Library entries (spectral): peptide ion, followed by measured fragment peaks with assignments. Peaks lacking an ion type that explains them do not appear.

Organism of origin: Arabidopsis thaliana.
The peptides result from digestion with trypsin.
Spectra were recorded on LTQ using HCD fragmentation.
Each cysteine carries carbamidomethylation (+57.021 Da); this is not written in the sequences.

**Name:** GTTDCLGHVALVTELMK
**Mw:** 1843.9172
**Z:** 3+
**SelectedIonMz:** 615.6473
<102.055, 25> "imm E"
<104.053, 24> "imm M"
<110.072, 72> "imm H"
<129.102, 57> "y1-H2O"
<130.086, 31> "y1-NH3"
<131.081, 100> "a2"
<133.043, 20> "imm C(cam)"
<147.113, 66> "y1"
<159.076, 87> "b2"
<242.113, 26> "b3-H2O"
<278.153, 34> "y2"
<391.241, 26> "y3"
<621.327, 42> "y5"
<720.395, 33> "y6"
<735.891, 35> "y13++"
<793.408, 42> "y14++"
<833.481, 26> "y7"
<843.934, 35> "y15++"
<904.512, 54> "y8"
<1003.579, 25> "y9"
//
Match confidence: 99%

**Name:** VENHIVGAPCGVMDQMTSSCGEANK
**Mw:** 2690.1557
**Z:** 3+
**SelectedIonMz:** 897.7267
<101.071, 21> "imm Q"
<104.053, 27> "imm M"
<110.071, 9> "imm H"
<129.102, 39> "y1-H2O"
<130.086, 13> "y1-NH3"
<147.113, 30> "y1"
<226.118, 9> "internal-GAP"
<244.128, 9> "y2-NH3"
<261.155, 28> "y2"
<315.112, 17> "internal-PCG"
<332.191, 39> "y3"
<375.132, 23> "internal-MDQ"
<414.180, 31> "internal-PCGV"
<452.227, 8> "a4"
<480.219, 22> "b4"
<518.255, 29> "y5"
<539.256, 9> "b10++"
<567.770, 28> "b11++"
<593.303, 36> "b5"
<597.742, 7> "y11-H2O++"
<617.305, 23> "b12++"
<660.243, 20> "internal-PCGVMD"
<678.285, 25> "y6"
<692.373, 40> "b6"
<749.395, 16> "b7"
<765.316, 30> "y7"
<792.438, 9> "a8"
<820.433, 100> "b8"
<852.349, 53> "y8"
<936.371, 17> "y17++"
<953.398, 81> "y9"
<1084.438, 34> "y10"
<1212.488, 12> "y11"
<1233.601, 23> "b12"
<1327.523, 21> "y12"
<1458.562, 15> "y13"
//
Match confidence: 99%

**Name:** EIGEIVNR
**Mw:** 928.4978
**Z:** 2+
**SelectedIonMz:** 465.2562
<102.055, 26> "a1"
<158.092, 15> "y1-NH3"
<175.119, 86> "y1"
<215.139, 100> "a2"
<225.122, 18> "b2-H2O"
<243.132, 12> "b2"
<272.133, 10> "y2-NH3"
<289.161, 28> "y2"
<300.155, 10> "b3"
<388.229, 57> "y3"
<411.185, 9> "b4-H2O"
<501.314, 60> "y4"
<630.355, 10> "y5"
<687.378, 92> "y6"
//
Match confidence: 99%